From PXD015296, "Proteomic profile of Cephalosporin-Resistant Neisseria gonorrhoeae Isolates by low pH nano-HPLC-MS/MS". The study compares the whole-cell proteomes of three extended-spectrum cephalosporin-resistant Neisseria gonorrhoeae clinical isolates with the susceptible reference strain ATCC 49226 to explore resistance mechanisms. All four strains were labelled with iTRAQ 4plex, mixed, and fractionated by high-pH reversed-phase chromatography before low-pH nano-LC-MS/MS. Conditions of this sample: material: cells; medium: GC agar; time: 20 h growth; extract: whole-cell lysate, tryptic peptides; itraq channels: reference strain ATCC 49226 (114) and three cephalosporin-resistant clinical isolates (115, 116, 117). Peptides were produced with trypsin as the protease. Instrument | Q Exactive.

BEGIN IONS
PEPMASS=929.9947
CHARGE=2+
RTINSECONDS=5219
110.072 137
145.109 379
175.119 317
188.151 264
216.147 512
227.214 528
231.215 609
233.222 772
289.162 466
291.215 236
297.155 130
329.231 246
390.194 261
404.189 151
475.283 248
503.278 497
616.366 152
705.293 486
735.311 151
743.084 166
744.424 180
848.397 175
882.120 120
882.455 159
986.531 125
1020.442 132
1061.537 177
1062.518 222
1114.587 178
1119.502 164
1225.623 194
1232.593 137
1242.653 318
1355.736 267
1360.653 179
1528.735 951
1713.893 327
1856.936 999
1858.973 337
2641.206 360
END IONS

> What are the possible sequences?
(itraq4)-MNLIQQLEQEEIAR 0.99

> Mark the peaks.
y1 = 175.119 | b2 = 390.194 | b3 = 503.278 | b4 = 616.366 | b5 = 744.424 | b8 = 1114.587 | b9 = 1242.653 | b9-NH3 = 1225.623 | a3 = 475.283 | p = 1858.973 | whole tag = 145.109
Probable co-eluting peptide: (itraq4)-ALPAGALVSLDWDDNR [z=2] - y2 = 289.162 | b2 = 329.231 | y3 = 404.189 | y5 = 705.293 | y8 = 1020.442 | y9 = 1119.502 | y10 = 1232.593 | y12 = 1360.653 | y14 = 1528.735